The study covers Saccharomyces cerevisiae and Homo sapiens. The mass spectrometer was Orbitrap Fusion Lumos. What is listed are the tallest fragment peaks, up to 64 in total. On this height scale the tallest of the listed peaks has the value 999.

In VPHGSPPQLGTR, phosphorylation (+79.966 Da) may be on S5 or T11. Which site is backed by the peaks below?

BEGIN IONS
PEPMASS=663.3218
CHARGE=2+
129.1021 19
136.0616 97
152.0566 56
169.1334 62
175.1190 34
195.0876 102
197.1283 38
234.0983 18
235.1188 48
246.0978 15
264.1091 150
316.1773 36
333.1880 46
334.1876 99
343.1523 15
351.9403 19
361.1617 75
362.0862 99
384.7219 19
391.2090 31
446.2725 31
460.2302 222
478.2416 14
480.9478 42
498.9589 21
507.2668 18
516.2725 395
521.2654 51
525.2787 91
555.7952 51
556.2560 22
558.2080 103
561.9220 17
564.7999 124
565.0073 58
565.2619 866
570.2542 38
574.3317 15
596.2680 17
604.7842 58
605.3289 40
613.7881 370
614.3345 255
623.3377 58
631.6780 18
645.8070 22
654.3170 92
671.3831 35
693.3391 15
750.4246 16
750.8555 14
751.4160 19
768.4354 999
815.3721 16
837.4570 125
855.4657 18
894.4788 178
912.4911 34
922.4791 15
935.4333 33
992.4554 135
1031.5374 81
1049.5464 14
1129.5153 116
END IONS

Take y3 at 333.1880, b5 at 558.2080 and y7 at 768.4354: this evidence fits S5 and not T11. VPHGS[Phospho]PPQLGTR, modified at S5.

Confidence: 99%
What each peak is: 169.1334 [a2]; 175.1190 [y1]; 195.0876 [int HG]; 197.1283 [b2]; 235.1188 [int PH]; 316.1773 [b3-H2O]; 333.1880 [y3]; 334.1876 [b3]; 362.0862 [int HGS[Phospho]]; 384.7219 [y7^2]; 391.2090 [b4]; 446.2725 [y4]; 460.2302 [b5-H3PO4]; 516.2725 [y10-H3PO4^2]; 556.2560 [y10-H2O^2]; 558.2080 [b5]; 564.7999 [y11-H3PO4^2]; 565.2619 [y10^2]; 574.3317 [y5]; 604.7842 [y11-H2O^2]; 613.7881 [y11^2]; 614.3345 [prec-H3PO4^2]; 654.3170 [prec-H2O^2]; 671.3831 [y6]; 750.4246 [y7-H2O]; 751.4160 [y7-NH3]; 768.4354 [y7]; 837.4570 [y8-H3PO4]; 894.4788 [y9-H3PO4]; 935.4333 [y8]; 992.4554 [y9]; 1031.5374 [y10-H3PO4]; 1129.5153 [y10]